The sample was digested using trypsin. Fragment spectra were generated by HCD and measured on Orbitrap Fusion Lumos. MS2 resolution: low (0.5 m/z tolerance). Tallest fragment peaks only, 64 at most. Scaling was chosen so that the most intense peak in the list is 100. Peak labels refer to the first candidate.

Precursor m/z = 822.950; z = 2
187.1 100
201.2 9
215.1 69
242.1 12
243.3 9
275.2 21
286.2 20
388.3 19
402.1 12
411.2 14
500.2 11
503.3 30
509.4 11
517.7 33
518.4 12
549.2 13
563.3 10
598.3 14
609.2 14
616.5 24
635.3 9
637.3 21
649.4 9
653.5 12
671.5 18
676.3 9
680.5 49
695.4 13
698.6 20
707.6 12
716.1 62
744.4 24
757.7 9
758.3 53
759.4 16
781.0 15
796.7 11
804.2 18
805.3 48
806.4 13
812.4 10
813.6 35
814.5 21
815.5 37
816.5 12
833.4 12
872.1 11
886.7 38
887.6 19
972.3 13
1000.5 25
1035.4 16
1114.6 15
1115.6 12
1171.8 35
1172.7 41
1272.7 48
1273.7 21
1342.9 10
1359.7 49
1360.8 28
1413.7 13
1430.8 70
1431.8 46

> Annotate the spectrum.
mz,ion
275.2,y2
388.3,y3
503.3,y4
616.5,y5
744.4,y6
815.5,y7
886.7,y8
1000.5,y9
1114.6,y10
1171.8,y11
1272.7,y12
1359.7,y13
680.5,y13++
1430.8,y14
716.1,y14++
215.1,b2
286.2,b3
598.3,y5-H2O
671.5,y13-H2O++
1413.7,y14-NH3
812.4,b9-H2O
187.1,a2
813.6,p-H2O++
816.5,y7 M+1
887.6,y8 M+1
1115.6,y10 M+1
1273.7,y12 M+1
1360.8,y13 M+1
1431.8,y14 M+1

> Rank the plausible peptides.
TIASTGNNAAQLDIKK
Confidence: 99%
Competing matches: none

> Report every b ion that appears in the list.
b2 and b3.

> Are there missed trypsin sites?
Yes, 1: after K15.